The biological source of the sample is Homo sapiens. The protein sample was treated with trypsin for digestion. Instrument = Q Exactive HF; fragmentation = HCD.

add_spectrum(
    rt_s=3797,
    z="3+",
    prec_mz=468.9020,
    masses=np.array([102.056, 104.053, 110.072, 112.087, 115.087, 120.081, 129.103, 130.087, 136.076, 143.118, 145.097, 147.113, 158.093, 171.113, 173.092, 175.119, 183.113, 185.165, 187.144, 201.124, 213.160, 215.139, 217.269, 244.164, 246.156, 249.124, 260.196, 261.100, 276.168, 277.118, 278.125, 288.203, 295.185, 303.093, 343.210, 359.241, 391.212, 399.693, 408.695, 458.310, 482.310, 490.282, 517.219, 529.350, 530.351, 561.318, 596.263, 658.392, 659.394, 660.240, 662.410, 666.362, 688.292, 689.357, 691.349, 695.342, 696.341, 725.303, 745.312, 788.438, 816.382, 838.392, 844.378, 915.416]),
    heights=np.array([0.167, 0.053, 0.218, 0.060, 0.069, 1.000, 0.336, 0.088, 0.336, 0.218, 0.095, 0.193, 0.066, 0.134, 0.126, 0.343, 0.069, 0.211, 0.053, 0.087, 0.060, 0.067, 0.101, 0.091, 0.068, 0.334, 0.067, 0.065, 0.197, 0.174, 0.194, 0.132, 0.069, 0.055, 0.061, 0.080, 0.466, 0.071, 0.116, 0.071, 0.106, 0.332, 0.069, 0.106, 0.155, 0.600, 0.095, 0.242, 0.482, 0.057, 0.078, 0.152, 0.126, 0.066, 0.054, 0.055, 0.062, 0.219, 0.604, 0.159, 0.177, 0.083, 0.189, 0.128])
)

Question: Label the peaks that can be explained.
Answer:
* 175.119 = y1 +R
* 278.125 = y2 +C
* 391.212 = y3 +I
* 490.282 = y4 +V
* 561.318 = y5 +A
* 688.292 = b6
* 745.312 = b7 +G
* 844.378 = b8 +V
* 915.416 = b9 +A
* 158.093 = y1-17
* 261.100 = y2-17
* 343.210 = a3
* 816.382 = a8
* 112.087 = R-17 immonium

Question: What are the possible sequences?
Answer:
1) VDRSDDGVAVICR 99%

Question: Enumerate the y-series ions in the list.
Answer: y1, y2, y3, y4 and y5.

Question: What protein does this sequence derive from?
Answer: Cell adhesion molecule 2 (CADM2, Q8N3J6), residues 192 to 204.

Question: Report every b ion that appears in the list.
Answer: b6, b7, b8 and b9.

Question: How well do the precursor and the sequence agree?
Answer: m/z (calc) = 468.9015; error = +1.0 ppm.